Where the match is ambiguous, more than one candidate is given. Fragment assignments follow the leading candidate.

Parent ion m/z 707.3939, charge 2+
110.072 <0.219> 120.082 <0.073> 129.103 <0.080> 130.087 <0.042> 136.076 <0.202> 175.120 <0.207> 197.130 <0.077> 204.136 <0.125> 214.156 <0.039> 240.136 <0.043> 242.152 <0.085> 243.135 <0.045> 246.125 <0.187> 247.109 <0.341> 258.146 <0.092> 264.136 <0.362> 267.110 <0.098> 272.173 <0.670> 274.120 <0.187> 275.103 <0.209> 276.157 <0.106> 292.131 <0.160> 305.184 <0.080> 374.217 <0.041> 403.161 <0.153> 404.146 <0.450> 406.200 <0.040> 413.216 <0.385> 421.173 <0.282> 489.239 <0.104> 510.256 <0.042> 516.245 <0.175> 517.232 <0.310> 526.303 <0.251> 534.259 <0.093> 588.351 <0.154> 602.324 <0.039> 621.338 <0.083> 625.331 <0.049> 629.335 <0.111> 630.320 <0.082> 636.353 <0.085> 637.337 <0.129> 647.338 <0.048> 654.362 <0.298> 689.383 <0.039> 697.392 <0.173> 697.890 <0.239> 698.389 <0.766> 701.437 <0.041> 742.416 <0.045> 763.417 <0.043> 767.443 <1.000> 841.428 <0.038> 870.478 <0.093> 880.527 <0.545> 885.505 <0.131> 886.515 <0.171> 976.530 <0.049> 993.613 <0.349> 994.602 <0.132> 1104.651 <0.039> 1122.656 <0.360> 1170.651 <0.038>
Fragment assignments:
276.16 → y2 +EK
413.22 → y3 +H
526.30 → y4 +L
654.36 → y5 +Q
767.44 → y6 +I
880.53 → y7 +I
993.61 → y8 +L
1122.66 → y9 +E
292.13 → b2 +QY
421.17 → b3 +E
534.26 → b4 +L
647.34 → b5 +I
129.10 → y1-18
130.09 → y1-17
258.15 → y2-18
636.35 → y5-18
637.34 → y5-17
1104.65 → y9-18
274.12 → b2-18
275.10 → b2-17
403.16 → b3-18
404.15 → b3-17
516.25 → b4-18
517.23 → b4-17
629.34 → b5-18
630.32 → b5-17
742.42 → b6-18
870.48 → b7-18
625.33 → b10-18(2+)
264.14 → a2
698.39 → parent-18(2+)
214.16 → int. IQ-28
242.15 → int. IQ
243.14 → int. EL
267.11 → int. HE
406.20 → int. YEL
110.07 → Imm-H
136.08 → Imm-Y
Best match: QYELIIQLHEK
Match confidence: 0.99
Mods: none
Chemical formula: C65H104N16O19
Precursor error: +4.9 ppm
Source protein: Inositol polyphosphate 5-phosphatase OCRL (OCRL, Q01968)
Location: 38-48
Neutral mass: 1412.773 Da
Order not shown by the fragments: Q1-Y2, E10-K11

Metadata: Sample source (organism): Homo sapiens. Frag. method: HCD.